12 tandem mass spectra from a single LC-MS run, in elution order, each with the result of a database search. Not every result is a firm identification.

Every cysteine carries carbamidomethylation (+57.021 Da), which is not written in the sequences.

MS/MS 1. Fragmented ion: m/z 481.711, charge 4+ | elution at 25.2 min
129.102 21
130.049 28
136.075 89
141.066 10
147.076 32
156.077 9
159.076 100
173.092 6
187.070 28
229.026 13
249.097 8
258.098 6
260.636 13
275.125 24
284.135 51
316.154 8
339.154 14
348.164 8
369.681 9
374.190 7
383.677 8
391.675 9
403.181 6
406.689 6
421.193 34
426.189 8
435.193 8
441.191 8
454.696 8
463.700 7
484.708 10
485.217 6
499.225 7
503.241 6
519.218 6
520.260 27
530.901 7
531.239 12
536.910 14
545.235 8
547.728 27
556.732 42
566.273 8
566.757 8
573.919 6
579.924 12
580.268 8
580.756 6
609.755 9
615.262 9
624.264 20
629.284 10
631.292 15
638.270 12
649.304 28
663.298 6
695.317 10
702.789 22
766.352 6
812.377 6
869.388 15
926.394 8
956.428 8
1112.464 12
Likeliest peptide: KPFKCSM[+15.9949]CDYASVEVS - medium
Precursor neutral mass: 1922.815 Da
Peak labels:
136.075 → immonium Y
316.154 → y3-H2O
519.218 → b8-H2O²⁺
520.260 → y5
530.901 → b13³⁺
531.239 → b13³⁺ M+1
702.789 → b11²⁺
869.388 → y8

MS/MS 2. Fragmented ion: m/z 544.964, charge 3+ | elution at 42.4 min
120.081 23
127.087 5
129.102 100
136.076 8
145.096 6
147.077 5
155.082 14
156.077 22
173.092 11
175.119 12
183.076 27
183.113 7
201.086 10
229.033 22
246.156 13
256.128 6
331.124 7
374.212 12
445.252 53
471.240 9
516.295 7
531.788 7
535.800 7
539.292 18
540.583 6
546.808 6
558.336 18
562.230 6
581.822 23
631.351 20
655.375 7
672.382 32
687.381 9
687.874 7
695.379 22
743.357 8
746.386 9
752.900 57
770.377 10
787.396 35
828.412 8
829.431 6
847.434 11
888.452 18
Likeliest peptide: KDQVANSAFVERLR - fairly high
Modifications: none; Precursor neutral mass: 1631.870 Da
Peak labels:
120.081 → immonium F
175.119 → y1
539.292 → parent-NH3³⁺
581.822 → y10²⁺
631.351 → y11²⁺
695.379 → y12²⁺
743.357 → b7
752.900 → y13²⁺

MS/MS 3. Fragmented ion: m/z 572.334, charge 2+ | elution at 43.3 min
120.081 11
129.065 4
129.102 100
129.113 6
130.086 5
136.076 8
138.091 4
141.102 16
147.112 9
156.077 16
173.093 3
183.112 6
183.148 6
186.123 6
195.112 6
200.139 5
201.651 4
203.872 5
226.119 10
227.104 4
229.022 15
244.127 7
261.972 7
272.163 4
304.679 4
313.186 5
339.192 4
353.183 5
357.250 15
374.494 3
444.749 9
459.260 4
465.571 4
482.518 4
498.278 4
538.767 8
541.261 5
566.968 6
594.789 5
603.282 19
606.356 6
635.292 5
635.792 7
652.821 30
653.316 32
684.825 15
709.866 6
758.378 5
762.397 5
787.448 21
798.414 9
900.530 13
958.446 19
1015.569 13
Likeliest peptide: KDLSTIEPLK - medium; else KDISTLEPLK - very low
Precursor neutral mass: 1142.653 Da
Peak labels, assuming the first:
129.102 → y1-H2O
130.086 → y1-NH3
147.112 → y1
226.119 → b2-H2O
227.104 → b2-NH3
244.127 → b2
357.250 → y3
787.448 → y7
900.530 → y8
1015.569 → y9

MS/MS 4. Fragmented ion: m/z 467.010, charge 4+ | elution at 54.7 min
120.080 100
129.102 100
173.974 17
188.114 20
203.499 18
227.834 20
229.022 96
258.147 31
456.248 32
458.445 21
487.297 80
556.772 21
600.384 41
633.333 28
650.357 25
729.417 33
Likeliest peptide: KEPGRTLEPQELARIAG - fairly high
Modifications: none; Precursor neutral mass: 1864.011 Da
Peak labels:
258.147 → b2
456.248 → b8²⁺
487.297 → y5
600.384 → y6
633.333 → b11²⁺
729.417 → y7

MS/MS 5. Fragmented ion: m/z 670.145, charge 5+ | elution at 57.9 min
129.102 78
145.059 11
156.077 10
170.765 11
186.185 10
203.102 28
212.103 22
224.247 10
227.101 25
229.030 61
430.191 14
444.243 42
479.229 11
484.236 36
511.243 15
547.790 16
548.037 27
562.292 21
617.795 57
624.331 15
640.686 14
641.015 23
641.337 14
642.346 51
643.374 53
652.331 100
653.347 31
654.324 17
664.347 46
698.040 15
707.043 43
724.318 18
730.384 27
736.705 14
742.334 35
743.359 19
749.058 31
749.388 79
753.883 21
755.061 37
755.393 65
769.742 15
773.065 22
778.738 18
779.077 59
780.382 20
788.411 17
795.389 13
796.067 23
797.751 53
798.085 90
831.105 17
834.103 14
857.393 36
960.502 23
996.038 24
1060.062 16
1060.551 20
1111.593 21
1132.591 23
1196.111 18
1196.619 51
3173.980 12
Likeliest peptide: KKELEDLVRREHASIDAQSGAGVPNPSTSASP - fairly high
Modifications: none; Precursor neutral mass: 3345.689 Da
Peak labels:
129.102 → b2²⁺
203.102 → y2
640.686 → b16³⁺
641.015 → b16³⁺ M+1
707.043 → b18³⁺
742.334 → y8-H2O
755.061 → b20³⁺
755.393 → b20³⁺ M+1
778.738 → b21³⁺
797.751 → b22³⁺
798.085 → b22³⁺ M+1
857.393 → y9
960.502 → b16²⁺
996.038 → b17²⁺
1060.062 → b18²⁺
1196.111 → b22²⁺
1196.619 → b22²⁺ M+1

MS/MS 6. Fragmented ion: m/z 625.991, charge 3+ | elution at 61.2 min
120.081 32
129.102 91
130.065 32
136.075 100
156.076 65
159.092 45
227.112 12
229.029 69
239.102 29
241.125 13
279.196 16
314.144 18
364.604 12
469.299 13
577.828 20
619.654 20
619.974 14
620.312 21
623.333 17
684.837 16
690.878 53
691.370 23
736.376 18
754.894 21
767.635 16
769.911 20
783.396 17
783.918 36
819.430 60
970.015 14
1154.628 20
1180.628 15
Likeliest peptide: KGEKARLEIEPEWAYG - fairly high
Modifications: none; Precursor neutral mass: 1874.951 Da
Peak labels:
136.075 → immonium Y
159.092 → immonium W
239.102 → y2
577.828 → b10²⁺
620.312 → parent-NH3³⁺
690.878 → b12²⁺
783.918 → b13²⁺
819.430 → b14²⁺

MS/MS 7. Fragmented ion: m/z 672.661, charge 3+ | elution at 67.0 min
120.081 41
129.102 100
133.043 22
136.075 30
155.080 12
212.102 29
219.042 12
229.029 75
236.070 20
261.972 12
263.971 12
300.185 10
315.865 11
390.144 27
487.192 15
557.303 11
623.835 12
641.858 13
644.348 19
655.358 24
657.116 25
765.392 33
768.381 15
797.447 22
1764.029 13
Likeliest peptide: KFGM[+15.9949]TPSKGVLFYGPPGCG - low
Precursor neutral mass: 2014.961 Da
Peak labels:
120.081 → immonium F
133.043 → immonium C(cam)
136.075 → immonium Y
236.070 → y2
390.144 → y4
487.192 → y5
655.358 → b12²⁺
765.392 → b14²⁺

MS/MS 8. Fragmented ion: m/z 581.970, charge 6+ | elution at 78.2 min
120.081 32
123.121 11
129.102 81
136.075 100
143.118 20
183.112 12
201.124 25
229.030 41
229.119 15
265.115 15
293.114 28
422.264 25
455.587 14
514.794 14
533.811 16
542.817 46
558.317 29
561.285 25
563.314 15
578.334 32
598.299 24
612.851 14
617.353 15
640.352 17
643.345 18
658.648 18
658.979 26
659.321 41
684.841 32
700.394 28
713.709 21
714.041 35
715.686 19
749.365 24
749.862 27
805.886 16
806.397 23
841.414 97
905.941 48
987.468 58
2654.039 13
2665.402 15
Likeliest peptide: KGLFRAAVPSGASTGIYEALELRDNDKTRYMG - fairly high
Modifications: none; Precursor neutral mass: 3485.776 Da
Peak labels:
120.081 → immonium F
136.075 → immonium Y
293.114 → int YE
422.264 → b8²⁺
533.811 → b11-H2O²⁺
542.817 → b11²⁺
561.285 → y14³⁺
578.334 → b12²⁺
612.851 → b13-H2O²⁺
658.648 → y16³⁺
658.979 → y16³⁺ M+1
684.841 → y11²⁺
749.365 → y12²⁺
749.862 → y12²⁺ M+1
805.886 → y13²⁺
841.414 → y14²⁺
905.941 → y15²⁺
987.468 → y16²⁺

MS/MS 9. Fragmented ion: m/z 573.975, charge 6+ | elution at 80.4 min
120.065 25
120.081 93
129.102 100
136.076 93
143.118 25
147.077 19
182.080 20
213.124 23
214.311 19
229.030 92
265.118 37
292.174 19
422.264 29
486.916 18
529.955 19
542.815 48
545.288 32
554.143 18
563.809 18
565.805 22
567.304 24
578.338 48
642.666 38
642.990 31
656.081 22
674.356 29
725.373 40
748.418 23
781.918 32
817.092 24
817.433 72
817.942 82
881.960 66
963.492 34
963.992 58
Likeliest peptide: KGLFRAAVPSGASTGIYEALELRDGDKQRYLG - fairly high
Modifications: none; Precursor neutral mass: 3437.806 Da
Peak labels:
120.081 → immonium F
136.076 → immonium Y
422.264 → b8²⁺
542.815 → b11²⁺
545.288 → y14³⁺
578.338 → b12²⁺
642.666 → y16³⁺
725.373 → y12²⁺
748.418 → b16-H2O²⁺
781.918 → y13²⁺
817.433 → y14²⁺
817.942 → y14²⁺ M+1
881.960 → y15²⁺
963.492 → y16²⁺
963.992 → y16²⁺ M+1

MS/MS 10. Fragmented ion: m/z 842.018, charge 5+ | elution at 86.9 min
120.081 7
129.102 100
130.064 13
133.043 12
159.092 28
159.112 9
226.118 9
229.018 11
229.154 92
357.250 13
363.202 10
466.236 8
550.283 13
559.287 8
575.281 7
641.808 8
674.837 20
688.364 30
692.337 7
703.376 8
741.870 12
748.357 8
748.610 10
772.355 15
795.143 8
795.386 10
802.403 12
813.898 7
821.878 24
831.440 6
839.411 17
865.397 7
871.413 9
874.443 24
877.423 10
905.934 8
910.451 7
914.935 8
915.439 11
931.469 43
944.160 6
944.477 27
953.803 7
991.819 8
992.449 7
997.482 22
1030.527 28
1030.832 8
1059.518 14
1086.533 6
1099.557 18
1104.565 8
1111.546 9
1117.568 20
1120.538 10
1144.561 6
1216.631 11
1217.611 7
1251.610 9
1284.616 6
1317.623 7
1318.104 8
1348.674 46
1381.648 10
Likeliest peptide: KFSPDLWGVSVCTVDGQRHSTGDTKVPFCLQSCVKPL - fairly high
Modifications: only the fixed ones; Precursor neutral mass: 4205.054 Da
Peak labels:
120.081 → immonium F
133.043 → immonium C(cam)
159.092 → immonium W
229.154 → y2
357.250 → y3
363.202 → b3
466.236 → b8²⁺
550.283 → b10-H2O²⁺
559.287 → b10²⁺
575.281 → b5
674.837 → y11²⁺
688.364 → b6
703.376 → y6
831.440 → y7
874.443 → b7
877.423 → y23³⁺
910.451 → y24³⁺
931.469 → b8
997.482 → y26³⁺
1030.527 → b9
1059.518 → y28³⁺
1086.533 → y9-H2O
1099.557 → b10-H2O
1104.565 → y9
1111.546 → y30³⁺
1117.568 → b10
1120.538 → b20-NH3²⁺
1216.631 → b11
1251.610 → y10
1348.674 → y11

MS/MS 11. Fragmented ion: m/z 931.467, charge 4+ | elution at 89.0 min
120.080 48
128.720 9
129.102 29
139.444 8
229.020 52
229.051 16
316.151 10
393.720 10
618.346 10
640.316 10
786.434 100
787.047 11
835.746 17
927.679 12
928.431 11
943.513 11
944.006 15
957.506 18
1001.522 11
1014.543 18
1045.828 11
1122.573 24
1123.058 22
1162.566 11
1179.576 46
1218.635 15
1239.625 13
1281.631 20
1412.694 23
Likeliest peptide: KAAMRETWLSENQRLVSQDNFGFDLPAVEAATK - fairly high
Modifications: none; Precursor neutral mass: 3721.839 Da
Peak labels:
120.080 → immonium F
129.102 → y1-H2O
393.720 → y8²⁺
618.346 → y6
786.434 → y8
835.746 → b21³⁺
957.506 → b16²⁺
1014.543 → y10
1122.573 → b19²⁺
1179.576 → b20²⁺
1218.635 → y12
1281.631 → b22²⁺
1412.694 → b24²⁺

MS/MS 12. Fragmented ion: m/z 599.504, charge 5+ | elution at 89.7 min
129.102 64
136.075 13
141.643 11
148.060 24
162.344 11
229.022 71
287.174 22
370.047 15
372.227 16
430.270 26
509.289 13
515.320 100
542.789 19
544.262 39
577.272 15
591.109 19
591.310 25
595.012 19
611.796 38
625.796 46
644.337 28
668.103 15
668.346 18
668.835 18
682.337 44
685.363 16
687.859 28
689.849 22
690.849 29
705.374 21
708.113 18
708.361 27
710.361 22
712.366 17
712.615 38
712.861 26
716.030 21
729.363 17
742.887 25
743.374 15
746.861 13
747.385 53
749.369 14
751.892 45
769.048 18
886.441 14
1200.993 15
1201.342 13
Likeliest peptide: KQEDEVMRAYLQQLRQETGLRLCE - fairly high
Modifications: only the fixed ones; Precursor neutral mass: 2992.484 Da
Peak labels:
136.075 → immonium Y
148.060 → y1
544.262 → b9²⁺
577.272 → y4
625.796 → b10²⁺
682.337 → b11²⁺
687.859 → y11²⁺
716.030 → b17³⁺
729.363 → y6-H2O
742.887 → y12-H2O²⁺
743.374 → y12-NH3²⁺
747.385 → y6
751.892 → y12²⁺

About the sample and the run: The origin of the sample is Homo sapiens. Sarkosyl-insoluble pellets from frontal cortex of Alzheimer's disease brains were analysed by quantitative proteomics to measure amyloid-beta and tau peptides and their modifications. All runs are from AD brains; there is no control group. Cleaved with Lys-N. Instrument and fragmentation method: Orbitrap Eclipse, HCD.